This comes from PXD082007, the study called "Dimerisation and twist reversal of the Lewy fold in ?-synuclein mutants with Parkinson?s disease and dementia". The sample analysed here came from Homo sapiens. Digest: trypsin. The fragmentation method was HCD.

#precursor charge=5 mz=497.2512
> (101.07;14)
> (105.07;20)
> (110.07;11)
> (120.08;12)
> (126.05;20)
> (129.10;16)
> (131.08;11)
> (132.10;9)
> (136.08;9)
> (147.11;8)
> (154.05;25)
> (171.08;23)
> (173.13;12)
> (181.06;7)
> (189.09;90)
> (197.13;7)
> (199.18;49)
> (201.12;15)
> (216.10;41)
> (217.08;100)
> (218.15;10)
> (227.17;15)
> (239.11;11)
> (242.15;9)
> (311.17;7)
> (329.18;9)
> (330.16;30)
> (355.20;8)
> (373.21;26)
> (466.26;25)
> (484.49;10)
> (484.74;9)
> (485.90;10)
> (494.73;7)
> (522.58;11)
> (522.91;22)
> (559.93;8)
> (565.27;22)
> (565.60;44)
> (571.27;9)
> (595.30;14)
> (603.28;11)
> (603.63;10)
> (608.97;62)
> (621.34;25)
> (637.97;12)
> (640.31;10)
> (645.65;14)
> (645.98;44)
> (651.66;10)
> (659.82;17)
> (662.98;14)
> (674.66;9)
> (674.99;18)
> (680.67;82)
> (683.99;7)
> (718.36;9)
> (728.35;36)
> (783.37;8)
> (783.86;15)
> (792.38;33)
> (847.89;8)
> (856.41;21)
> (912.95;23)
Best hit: SELLSQLQQHEEESRAQRDAK
P(correct): 99%
Molecular formula: C101H168N34O39; Calculated monoisotopic mass: 2481.2208 Da; Explained intensity: 61%; Bond coverage: 13 of 20; Protein match: Small ribosomal subunit protein mS31 (MRPS31, Q92665); Residues: 175-195; Precursor neutral mass: 2481.220 Da
Fragment ions: [(217.08, "b2"), (189.09, "a2"), (680.67, "y17+++"), (608.97, "y15+++"), (199.18, "LL-CO internal"), (216.10, "SQ internal"), (728.35, "y12++"), (792.38, "y13++"), (330.16, "b3"), (466.26, "y8++"), (912.95, "y15++"), (856.41, "y14++"), (659.82, "y11++"), (129.10, "y1-H2O"), (227.17, "LL internal"), (201.12, "y2-NH3"), (783.86, "y13-NH3++"), (101.07, "imm. Q"), (595.30, "y10++"), (110.07, "imm. H"), (218.15, "y2"), (651.66, "y16+++"), (485.90, "y12+++"), (242.15, "QL internal"), (718.36, "y18+++"), (329.18, "LSQ internal"), (571.27, "y14+++"), (147.11, "y1"), (847.89, "y14-NH3++"), (783.37, "y13-H2O++"), (311.17, "y8+++")]